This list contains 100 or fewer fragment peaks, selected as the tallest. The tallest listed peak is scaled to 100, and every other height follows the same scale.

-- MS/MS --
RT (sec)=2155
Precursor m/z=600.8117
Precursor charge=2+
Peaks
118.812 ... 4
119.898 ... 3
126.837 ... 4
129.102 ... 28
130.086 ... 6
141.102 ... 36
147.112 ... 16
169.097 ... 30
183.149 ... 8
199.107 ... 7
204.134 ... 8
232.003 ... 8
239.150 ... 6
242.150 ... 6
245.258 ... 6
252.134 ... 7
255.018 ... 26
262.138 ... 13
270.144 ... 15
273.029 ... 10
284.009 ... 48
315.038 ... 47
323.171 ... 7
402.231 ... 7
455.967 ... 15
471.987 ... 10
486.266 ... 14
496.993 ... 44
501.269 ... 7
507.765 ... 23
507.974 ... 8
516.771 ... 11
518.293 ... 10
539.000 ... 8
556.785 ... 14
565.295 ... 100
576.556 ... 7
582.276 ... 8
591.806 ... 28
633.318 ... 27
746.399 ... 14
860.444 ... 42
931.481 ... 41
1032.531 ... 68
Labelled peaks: y1 +K at 147.112 | y2 +D at 262.138 | y4 +QK at 518.293 | y5 +D at 633.318 | y6 +L at 746.399 | y7 +N at 860.444 | y8 +A at 931.481 | y9 +T at 1032.531 | y9++ at 516.771 | y10++ +P at 565.295 | b2 +AP at 169.097 | b3 +T at 270.144 | y1-H2O at 129.102 | y1-NH3 at 130.086 | y4-NH3 at 501.269 | y9-H2O++ at 507.765 | y10-NH3++ at 556.785 | b3-H2O at 252.134 | b4-H2O at 323.171 | a2 at 141.102 | a3 at 242.150 | precursor-H2O++ at 591.806 | int(PT) at 199.107
Candidates:
1) APTANLDQKDK - 99%
Elemental formula: C50H85N15O19 | Precursor error: -4.8 ppm | Bonds covered: 9 of 10 | Organism: Homo sapiens | Precursor neutral mass: 1199.609 Da | Order not fixed by the main ion series: Q8-K9

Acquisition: The material is from Homo sapiens. Fragmentation method: HCD.